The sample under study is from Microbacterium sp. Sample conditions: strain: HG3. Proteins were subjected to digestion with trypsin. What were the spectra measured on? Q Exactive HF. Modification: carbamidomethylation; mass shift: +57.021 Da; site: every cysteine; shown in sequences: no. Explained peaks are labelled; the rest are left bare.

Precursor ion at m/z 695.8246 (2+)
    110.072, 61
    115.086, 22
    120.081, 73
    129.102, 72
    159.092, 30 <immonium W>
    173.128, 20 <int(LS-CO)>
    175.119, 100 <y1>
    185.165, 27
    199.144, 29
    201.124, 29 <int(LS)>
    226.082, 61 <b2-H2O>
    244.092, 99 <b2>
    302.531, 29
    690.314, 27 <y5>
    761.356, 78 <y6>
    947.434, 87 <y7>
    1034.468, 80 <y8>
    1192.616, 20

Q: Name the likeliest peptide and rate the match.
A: ENLSWAEWAER (confidence 0.99)

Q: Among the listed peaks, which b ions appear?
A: b2.

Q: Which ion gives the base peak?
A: mz=175.119; ion=y1; description=the last residue (R), charge 1+